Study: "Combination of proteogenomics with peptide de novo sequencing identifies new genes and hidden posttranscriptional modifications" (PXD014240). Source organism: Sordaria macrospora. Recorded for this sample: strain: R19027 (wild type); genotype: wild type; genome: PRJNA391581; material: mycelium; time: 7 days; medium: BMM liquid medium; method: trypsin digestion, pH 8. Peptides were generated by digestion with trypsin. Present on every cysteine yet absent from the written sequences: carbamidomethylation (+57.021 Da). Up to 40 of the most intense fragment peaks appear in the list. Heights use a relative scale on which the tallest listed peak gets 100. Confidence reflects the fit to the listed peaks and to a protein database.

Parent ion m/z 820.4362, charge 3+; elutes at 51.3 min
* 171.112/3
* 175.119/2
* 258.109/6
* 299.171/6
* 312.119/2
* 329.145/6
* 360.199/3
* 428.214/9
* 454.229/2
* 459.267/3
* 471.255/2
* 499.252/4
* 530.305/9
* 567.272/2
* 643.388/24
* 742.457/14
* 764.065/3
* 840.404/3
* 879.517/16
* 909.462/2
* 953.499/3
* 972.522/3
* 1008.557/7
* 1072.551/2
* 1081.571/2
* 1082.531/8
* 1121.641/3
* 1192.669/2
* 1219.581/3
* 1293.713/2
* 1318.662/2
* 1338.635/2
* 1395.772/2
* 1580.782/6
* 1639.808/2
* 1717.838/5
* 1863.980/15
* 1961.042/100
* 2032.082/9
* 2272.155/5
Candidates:
1) AVQEAPPKEDTTALEHVIAVANR (99%)
PTMs: none
Elemental formula: C106H175N31O36
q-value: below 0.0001
Protein's organism: Sordaria macrospora
Residues the ladder does not order: A1-V2, P7-T12, A21-N22
Peak assignments:
- 171.11: b2
- 175.12: y1
- 258.11: internal-QE
- 299.17: b3
- 329.15: internal-QEA
- 360.20: y3
- 428.21: b4
- 459.27: y4
- 471.26: a5
- 499.25: b5
- 530.31: y5
- 643.39: y6
- 742.46: y7
- 879.52: y8
- 1008.56: y9
- 1072.55: y20-NH3^2
- 1121.64: y10
- 1192.67: y11
- 1580.78: b15
- 1717.84: b16
- 1863.98: y17
- 1961.04: y18
- 2032.08: y19
- 2272.16: y21-NH3